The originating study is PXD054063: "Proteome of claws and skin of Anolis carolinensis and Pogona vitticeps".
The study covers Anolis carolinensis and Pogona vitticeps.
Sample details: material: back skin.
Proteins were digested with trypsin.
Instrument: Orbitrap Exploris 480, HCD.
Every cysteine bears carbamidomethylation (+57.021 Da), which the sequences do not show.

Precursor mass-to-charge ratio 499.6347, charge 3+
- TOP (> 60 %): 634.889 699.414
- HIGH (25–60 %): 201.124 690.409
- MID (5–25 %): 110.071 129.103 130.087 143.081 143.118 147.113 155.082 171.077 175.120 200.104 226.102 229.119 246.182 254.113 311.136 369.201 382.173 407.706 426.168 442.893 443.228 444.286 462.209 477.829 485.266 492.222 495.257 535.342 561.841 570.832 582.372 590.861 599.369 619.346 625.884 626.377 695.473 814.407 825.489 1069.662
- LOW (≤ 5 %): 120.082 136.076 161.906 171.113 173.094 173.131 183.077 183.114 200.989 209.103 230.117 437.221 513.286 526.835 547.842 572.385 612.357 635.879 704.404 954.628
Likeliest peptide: VEAQDLLRKPTVK
Reliability: 0.99
Modifications: none
Calculated mass: 1495.8722 Da
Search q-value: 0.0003
Order not fixed by the main ion series: L6-R8, P10-T11
Fragment annotation: 129.103 [y1-18]; 130.087 [y1-17]; 147.113 [y1]; 200.104 [internal-AQ]; 201.124 [a2]; 229.119 [b2]; 246.182 [y2]; 444.286 [y4]; 477.829 [y8^2]; 526.835 [y9-17^2]; 535.342 [y9^2]; 572.385 [y5]; 590.861 [y10-17^2]; 599.369 [y10^2]; 625.884 [y11-18^2]; 626.377 [y11-17^2]; 634.889 [y11^2]; 690.409 [y12-18^2]; 699.414 [y12^2]; 1069.662 [y9]